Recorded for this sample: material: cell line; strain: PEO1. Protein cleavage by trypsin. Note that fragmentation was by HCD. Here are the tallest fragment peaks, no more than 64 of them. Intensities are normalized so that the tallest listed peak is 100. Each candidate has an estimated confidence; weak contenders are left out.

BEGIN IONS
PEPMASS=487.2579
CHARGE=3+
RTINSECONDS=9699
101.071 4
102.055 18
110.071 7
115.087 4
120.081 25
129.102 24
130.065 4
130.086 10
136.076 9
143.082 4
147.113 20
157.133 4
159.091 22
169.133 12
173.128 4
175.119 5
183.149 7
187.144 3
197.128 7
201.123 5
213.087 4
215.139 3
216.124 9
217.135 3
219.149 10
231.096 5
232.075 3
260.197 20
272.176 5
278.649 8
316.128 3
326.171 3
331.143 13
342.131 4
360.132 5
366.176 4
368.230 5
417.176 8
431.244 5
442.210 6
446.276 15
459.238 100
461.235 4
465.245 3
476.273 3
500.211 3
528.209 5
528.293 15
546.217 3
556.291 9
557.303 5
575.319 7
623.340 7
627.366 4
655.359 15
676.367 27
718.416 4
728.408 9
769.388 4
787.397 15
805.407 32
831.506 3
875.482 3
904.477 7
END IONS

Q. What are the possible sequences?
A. KC[Carbamidomethyl]AVPVETEWLK
ID confidence: confident, 99%

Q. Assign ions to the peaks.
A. y(1)+ 147.113 | y(2)+ 260.197 | y(3)+ 446.276 | y(4)+ 575.319 | y(5)+ 676.367 | y(6)+ 805.407 | y(7)+ 904.477 | b(4)+ 459.238 | b(5)+ 556.291 | b(5)++ 278.649 | b(6)+ 655.359 | y(1)-H2O+ 129.102 | y(1)-NH3+ 130.086 | y(4)-H2O+ 557.303 | y(6)-H2O+ 787.397 | b(4)-NH3+ 442.210 | a(4)+ 431.244 | a(5)+ 528.293 | a(6)+ 627.366 | VP-CO internal 169.133 | VP internal 197.128 | ET-H2O internal 213.087 | ET internal 231.096 | C[Carbamidomethyl]A internal 232.075 | EW internal 316.128 | PVE internal 326.171 | C[Carbamidomethyl]AV internal 331.143 | TEW internal 417.176 | ETEW internal 546.217 | immonium E 102.055 | immonium W 159.091

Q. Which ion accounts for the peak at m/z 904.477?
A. m/z 904.477 is assigned as y(7)+, that is, the last 7 residues (VETEWLK), charge 1+.

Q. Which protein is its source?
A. Protein ELYS (AHCTF1, Q8WYP5), residues 1260 to 1271.